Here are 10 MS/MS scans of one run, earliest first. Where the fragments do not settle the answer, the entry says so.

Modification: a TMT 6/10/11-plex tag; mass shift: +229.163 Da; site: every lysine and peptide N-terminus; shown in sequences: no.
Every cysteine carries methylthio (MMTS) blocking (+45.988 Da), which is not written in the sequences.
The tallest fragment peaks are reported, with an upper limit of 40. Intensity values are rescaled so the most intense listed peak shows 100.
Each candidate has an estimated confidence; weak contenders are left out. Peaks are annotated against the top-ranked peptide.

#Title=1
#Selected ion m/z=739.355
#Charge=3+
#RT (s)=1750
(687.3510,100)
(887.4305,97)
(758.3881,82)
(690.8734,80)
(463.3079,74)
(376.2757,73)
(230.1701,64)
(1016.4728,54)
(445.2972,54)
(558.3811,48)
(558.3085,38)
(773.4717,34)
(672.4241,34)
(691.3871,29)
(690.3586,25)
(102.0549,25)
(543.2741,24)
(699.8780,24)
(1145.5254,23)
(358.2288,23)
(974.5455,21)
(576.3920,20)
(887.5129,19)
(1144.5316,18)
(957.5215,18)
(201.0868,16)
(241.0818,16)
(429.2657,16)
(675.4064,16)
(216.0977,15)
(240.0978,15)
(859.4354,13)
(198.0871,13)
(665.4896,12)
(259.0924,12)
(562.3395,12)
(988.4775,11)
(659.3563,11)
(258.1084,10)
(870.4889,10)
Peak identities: 376.28 is y1 | 543.27 is y2 | 358.23 is b1 | 429.27 is b2 | 558.31 is b3 | 687.35 is b4 | 758.39 is b5 | 887.43 is b6 | 1016.47 is b7 | 1144.53 is b8 | 445.30 is y2-H3PO4 | 558.38 is y3-H3PO4 | 672.42 is y4-H3PO4 | 773.47 is y5-H3PO4 | 887.51 is y6-H3PO4 | 974.55 is y7-H3PO4 | 659.36 is a4 | 859.44 is a6 | 988.48 is a7 | 198.09 is int QS-H2O | 201.09 is int AE | 216.10 is int QS | 240.10 is int EQ-H2O | 241.08 is int EE-H2O | 258.11 is int EQ | 259.09 is int EE | 102.05 is imm. E | 230.17 is cleaved tag | 1145.53 is b8 13C
Assignment: QAEEAEEQSNTNLS[+79.9663]K - 0.98

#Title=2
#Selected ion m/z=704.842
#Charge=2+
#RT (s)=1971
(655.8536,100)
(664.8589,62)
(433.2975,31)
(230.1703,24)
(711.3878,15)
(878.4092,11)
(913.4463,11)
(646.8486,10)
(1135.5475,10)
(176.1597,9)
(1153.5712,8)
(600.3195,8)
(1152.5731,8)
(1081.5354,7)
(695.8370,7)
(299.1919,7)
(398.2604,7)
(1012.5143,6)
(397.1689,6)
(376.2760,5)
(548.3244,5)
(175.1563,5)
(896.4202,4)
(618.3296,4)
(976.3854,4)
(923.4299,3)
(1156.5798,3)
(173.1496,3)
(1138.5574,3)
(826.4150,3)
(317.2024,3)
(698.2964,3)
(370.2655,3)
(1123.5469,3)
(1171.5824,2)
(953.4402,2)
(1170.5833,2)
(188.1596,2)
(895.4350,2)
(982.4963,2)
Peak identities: 376.28 is y1 | 433.30 is y2 | 548.32 is y3 | 711.39 is y4 | 826.42 is y5 | 913.45 is y6 | 1012.51 is y7 | 397.17 is b1 | 698.30 is b4 | 976.39 is b6 | 895.44 is y6-H2O | 896.42 is y6-NH3 | 398.26 is b2-H3PO4 | 600.32 is b4-H3PO4 | 878.41 is b6-H3PO4 | 655.85 is parent-H3PO4^2+ | 695.84 is parent-H2O^2+ | 230.17 is cleaved tag
Assignment: S[+79.9663]VSDYDGK - 0.99

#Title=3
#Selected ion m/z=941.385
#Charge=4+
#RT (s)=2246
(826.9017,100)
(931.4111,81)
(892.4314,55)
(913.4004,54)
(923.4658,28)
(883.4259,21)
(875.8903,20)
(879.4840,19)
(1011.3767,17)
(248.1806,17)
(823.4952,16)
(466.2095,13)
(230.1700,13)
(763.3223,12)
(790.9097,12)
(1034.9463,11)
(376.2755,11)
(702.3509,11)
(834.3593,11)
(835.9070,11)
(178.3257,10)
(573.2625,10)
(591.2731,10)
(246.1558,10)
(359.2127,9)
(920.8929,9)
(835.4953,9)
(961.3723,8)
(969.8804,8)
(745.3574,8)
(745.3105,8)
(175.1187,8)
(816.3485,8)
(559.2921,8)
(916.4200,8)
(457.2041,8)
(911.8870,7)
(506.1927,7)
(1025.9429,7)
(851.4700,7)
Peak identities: 175.12 is y1 | 246.16 is y2 | 1011.38 is y9 | 506.19 is y9^2+ | 359.21 is b1 | 559.29 is b3 | 745.36 is b5 | 916.42 is b7 | 969.88 is b16^2+ | 573.26 is y5-H3PO4 | 745.31 is y7-H3PO4 | 816.35 is y8-H3PO4 | 913.40 is y9-H3PO4 | 457.20 is y9-H3PO4^2+ | 920.89 is b16-H3PO4^2+ | 961.37 is b16-NH3^2+ | 1034.95 is b18-H3PO4^2+ | 230.17 is cleaved tag
Assignment: EAEGEGNTGS[+79.9663]DHQSTELDGTQDAIPAGDES[+79.9663]EAR - 0.15; alternatively EAEGEGNTGSDHQS[+79.9663]TELDGTQDAIPAGDES[+79.9663]EAR - 0.15; alternatively EAEGEGNTGS[+79.9663]DHQSTELDGT[+79.9663]QDAIPAGDESEAR - 0.15; alternatively EAEGEGNTGSDHQS[+79.9663]TELDGT[+79.9663]QDAIPAGDESEAR - 0.10

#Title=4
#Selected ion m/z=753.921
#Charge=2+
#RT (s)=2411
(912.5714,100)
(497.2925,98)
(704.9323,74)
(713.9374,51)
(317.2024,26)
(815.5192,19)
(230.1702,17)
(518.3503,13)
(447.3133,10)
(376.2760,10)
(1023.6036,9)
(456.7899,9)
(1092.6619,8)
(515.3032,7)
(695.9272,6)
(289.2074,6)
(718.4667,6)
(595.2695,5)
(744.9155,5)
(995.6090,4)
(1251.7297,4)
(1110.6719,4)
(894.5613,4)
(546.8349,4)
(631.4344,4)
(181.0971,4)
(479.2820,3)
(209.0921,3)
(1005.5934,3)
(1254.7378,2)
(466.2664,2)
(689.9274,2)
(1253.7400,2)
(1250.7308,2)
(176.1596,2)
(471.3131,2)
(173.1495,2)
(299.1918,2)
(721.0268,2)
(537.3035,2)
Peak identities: 376.28 is y1 | 447.31 is y2 | 518.35 is y3 | 631.43 is y4 | 718.47 is y5 | 815.52 is y6 | 912.57 is y7 | 456.79 is y7^2+ | 317.20 is b1 | 595.27 is b3 | 894.56 is y7-H2O | 995.61 is y8-H3PO4 | 1092.66 is y9-H3PO4 | 546.83 is y9-H3PO4^2+ | 497.29 is b3-H3PO4 | 289.21 is a1 | 704.93 is parent-H3PO4^2+ | 744.92 is parent-H2O^2+ | 466.27 is int PPSIA | 537.30 is int PPSIAA | 230.17 is cleaved tag
Assignment: SPT[+79.9663]PPSIAAK - 0.99

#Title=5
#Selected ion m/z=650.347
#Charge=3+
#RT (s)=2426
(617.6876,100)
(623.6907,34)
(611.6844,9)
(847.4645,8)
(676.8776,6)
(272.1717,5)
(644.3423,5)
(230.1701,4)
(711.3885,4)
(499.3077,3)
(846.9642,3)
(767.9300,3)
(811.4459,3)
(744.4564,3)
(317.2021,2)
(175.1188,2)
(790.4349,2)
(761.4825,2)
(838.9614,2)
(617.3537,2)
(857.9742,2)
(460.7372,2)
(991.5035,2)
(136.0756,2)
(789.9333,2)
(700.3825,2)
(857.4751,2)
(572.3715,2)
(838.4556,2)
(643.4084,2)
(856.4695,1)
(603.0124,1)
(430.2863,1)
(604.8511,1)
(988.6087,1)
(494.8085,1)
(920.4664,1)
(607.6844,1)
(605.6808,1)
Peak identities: 175.12 is y1 | 761.48 is y5 | 988.61 is y8 | 494.81 is y8^2+ | 604.85 is y10^2+ | 676.88 is y12^2+ | 317.20 is b1 | 430.29 is b2 | 572.37 is y3-NH3 | 643.41 is y4-NH3 | 744.46 is y5-NH3 | 711.39 is y13-H3PO4^2+ | 767.93 is y14-H3PO4^2+ | 499.31 is b3-H3PO4 | 700.38 is b6-H3PO4 | 920.47 is b8-H3PO4 | 991.50 is b9-H3PO4 | 617.69 is parent-H3PO4^3+ | 644.34 is parent-H2O^3+ | 136.08 is imm. Y | 230.17 is cleaved tag
Assignment: SLS[+79.9663]GSGYGAVTAGKR - 0.95; alternatively SLSGS[+79.9663]GYGAVTAGKR - 0.05

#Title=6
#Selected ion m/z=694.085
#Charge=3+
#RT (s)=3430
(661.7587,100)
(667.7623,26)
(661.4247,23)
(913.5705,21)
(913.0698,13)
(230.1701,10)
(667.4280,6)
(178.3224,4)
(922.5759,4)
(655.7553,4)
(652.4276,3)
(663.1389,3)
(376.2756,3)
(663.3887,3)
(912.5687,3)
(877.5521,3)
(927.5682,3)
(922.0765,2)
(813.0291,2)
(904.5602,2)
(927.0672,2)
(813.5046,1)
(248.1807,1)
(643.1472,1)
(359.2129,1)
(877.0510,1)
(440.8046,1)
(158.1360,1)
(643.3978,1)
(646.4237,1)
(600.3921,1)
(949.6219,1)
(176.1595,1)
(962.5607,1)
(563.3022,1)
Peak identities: 376.28 is y1 | 440.80 is y3^2+ | 359.21 is b1 | 563.30 is b3 | 949.62 is y4-H3PO4 | 661.42 is parent-H3PO4^3+ | 230.17 is cleaved tag
Assignment: EGFLKS[+79.9663]FKK - 0.90

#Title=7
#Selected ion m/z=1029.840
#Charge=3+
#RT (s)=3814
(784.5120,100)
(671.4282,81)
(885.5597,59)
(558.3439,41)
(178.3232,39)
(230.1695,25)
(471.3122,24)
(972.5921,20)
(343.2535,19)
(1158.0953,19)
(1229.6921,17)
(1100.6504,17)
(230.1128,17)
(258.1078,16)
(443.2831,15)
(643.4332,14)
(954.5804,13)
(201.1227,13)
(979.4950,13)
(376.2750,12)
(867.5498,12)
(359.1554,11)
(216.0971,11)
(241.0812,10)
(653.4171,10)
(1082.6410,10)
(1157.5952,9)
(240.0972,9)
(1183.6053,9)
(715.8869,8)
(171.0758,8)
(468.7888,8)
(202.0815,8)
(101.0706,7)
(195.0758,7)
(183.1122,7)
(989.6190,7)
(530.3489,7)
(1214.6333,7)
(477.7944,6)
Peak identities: 343.25 is b1 | 471.31 is b2 | 558.34 is b3 | 671.43 is b4 | 784.51 is b5 | 885.56 is b6 | 972.59 is b7 | 1100.65 is b8 | 1229.69 is b9 | 1183.61 is y11-H2O | 653.42 is b4-H2O | 867.55 is b6-H2O | 954.58 is b7-H2O | 1082.64 is b8-H2O | 1157.60 is b20-H3PO4^2+ | 530.35 is a3 | 643.43 is a4 | 183.11 is int SL-H2O | 201.12 is int SL | 202.08 is int NS | 216.10 is int QS | 230.11 is int TQ | 240.10 is int QE-H2O | 258.11 is int QE | 359.16 is int TQE | 101.07 is imm. Q | 230.17 is cleaved tag | 1158.10 is b20-H3PO4^2+ 13C
Assignment: LQSLLTSQENSSTTS[+79.9663]PARNSLTQEVS - 0.35; alternatively LQSLLTSQENSSTTSPARNS[+79.9663]LTQEVS - 0.30; alternatively LQSLLTSQENSS[+79.9663]TTSPARNSLTQEVS - 0.05

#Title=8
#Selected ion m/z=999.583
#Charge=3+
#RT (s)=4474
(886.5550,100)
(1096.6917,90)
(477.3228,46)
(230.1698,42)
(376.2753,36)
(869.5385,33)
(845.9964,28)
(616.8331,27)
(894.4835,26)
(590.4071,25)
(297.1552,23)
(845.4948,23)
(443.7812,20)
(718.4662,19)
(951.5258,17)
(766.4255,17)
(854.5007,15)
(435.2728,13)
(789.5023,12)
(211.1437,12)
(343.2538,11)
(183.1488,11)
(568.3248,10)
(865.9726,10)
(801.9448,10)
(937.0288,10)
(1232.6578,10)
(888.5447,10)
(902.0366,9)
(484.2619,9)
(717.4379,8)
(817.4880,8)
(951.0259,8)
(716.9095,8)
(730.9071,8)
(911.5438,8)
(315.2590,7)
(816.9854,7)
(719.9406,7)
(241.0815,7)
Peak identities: 376.28 is y1 | 477.32 is y2 | 590.41 is y3 | 718.47 is y4 | 789.50 is y5 | 886.56 is y6 | 443.78 is y6^2+ | 1096.69 is y8 | 343.25 is b1 | 484.26 is b6^2+ | 730.91 is b11^2+ | 766.43 is b12^2+ | 801.94 is b13^2+ | 865.97 is b14^2+ | 894.48 is b15^2+ | 951.03 is b16^2+ | 869.54 is b6-H3PO4 | 435.27 is b6-H3PO4^2+ | 1232.66 is b9-H2O | 616.83 is b9-H2O^2+ | 717.44 is b12-H3PO4^2+ | 816.99 is b14-H3PO4^2+ | 845.49 is b15-H3PO4^2+ | 902.04 is b16-H3PO4^2+ | 315.26 is a1 | 183.15 is int PL-CO | 211.14 is int PL | 297.16 is int PAQ | 230.17 is cleaved tag | 817.49 is b14-H3PO4^2+ 13C | 846.00 is b15-H3PO4^2+ 13C | 951.53 is b16^2+ 13C
Assignment: LSLTRS[+79.9663]PVSPLAAQGIPLPAQLTK - 0.75; alternatively LS[+79.9663]LTRSPVSPLAAQGIPLPAQLTK - 0.15; alternatively LSLT[+79.9663]RSPVSPLAAQGIPLPAQLTK - 0.05

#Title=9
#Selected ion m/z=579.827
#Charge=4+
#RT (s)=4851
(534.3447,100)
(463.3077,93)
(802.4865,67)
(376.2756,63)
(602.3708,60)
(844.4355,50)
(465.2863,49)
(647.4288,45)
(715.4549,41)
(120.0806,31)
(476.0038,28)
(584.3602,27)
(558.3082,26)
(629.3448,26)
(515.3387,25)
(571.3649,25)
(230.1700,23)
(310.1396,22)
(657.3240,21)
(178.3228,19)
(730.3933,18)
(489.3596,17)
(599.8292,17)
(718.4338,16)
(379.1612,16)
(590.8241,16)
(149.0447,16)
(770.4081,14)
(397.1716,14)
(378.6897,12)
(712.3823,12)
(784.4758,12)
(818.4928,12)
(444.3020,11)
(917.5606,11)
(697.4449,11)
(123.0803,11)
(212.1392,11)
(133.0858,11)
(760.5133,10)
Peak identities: 376.28 is y1 | 463.31 is y2 | 534.34 is y3 | 647.43 is y4 | 760.51 is y5 | 444.30 is b2 | 515.34 is b3 | 602.37 is b4 | 715.45 is b5 | 802.49 is b6 | 584.36 is b4-H2O | 697.44 is b5-H2O | 784.48 is b6-H2O | 120.08 is imm. F | 230.17 is cleaved tag
Assignment: TLASLSPETS[+79.9663]LFIIASK - 0.50; alternatively TLASLSPET[+79.9663]SLFIIASK - 0.40

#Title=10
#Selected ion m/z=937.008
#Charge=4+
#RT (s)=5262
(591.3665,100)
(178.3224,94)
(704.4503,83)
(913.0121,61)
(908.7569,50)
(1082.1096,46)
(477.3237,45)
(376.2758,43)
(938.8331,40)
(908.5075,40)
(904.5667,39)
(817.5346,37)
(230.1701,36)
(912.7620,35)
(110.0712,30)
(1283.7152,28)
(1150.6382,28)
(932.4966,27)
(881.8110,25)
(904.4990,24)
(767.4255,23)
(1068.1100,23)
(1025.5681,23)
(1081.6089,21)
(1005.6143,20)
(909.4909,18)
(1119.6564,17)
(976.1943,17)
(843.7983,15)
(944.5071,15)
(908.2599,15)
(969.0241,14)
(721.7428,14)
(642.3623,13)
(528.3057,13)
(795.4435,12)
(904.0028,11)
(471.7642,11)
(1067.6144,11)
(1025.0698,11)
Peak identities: 376.28 is y1 | 477.32 is y2 | 591.37 is y3 | 704.45 is y4 | 817.53 is y5 | 904.57 is y6 | 1005.61 is y7 | 1119.66 is y8 | 471.76 is b6^2+ | 528.31 is b7^2+ | 1283.72 is b9 | 642.36 is b9^2+ | 904.50 is b14-H3PO4^2+ | 1025.07 is b16-H3PO4^2+ | 1081.61 is b17-H3PO4^2+ | 932.50 is parent-H2O^4+ | 110.07 is imm. H | 230.17 is cleaved tag | 1025.57 is b16-H3PO4^2+ 13C | 1082.11 is b17-H3PO4^2+ 13C
Assignment: RVAEQELLDAS[+79.9663]ERVQLLHTQNTSLINTK - 0.99

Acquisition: Sample origin: Mus musculus. Recorded for this sample: strain: C57BL/6J; material: quadriceps muscle; extract: TiO2 phosphopeptide enrichment (acetyl-lysine flow-through); sex: male; mixed groups: young, aged, aged + Corylin, pooled reference. Digestion enzyme: trypsin. For these measurements the instrument was Orbitrap Fusion Lumos.